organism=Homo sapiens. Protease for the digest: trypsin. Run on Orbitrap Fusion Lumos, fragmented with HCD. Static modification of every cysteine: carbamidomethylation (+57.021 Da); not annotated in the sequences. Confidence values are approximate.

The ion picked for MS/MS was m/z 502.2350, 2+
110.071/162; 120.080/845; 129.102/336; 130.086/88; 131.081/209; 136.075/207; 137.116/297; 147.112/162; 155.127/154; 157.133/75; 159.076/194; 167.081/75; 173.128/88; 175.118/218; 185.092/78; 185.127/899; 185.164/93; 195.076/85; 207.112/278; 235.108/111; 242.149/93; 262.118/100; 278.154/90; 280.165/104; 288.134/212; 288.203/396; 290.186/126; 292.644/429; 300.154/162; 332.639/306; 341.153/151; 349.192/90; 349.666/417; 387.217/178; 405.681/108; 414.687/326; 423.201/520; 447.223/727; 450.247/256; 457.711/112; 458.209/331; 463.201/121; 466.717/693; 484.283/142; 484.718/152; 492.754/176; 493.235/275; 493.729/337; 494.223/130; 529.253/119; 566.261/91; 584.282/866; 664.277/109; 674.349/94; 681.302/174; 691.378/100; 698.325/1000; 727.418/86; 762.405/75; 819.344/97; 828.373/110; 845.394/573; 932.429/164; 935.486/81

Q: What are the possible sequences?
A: ASFNHFDR(+10.01) (99%)

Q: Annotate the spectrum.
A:
y(1)	185.13
y(2)	300.15
y(3)	447.22
y(4)	584.28
y(4)++	292.64
y(5)	698.33
y(5)++	349.67
y(6)	845.39
y(6)++	423.20
y(7)	932.43
y(7)++	466.72
b(2)	159.08
b(7)	819.34
y(5)-NH3	681.30
y(5)-NH3++	341.15
y(6)-NH3	828.37
y(6)-NH3++	414.69
y(7)-H2O++	457.71
y(7)-NH3++	458.21
b(3)-H2O	288.13
a(2)	131.08
a(3)	278.15
p-H2O++	493.24
internal SF-CO	207.11
internal SF	235.11
internal FN	262.12
H immonium	110.07
F immonium	120.08

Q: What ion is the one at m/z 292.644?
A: The peak at m/z 292.644 is the ion y(4)++, which here means the last 4 residues (HFDR), charge 2+.

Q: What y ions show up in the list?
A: y1, y2, y3, y4, y5, y6 and y7.

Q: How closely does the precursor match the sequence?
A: The expected m/z is 502.2346, making the error +0.7 ppm.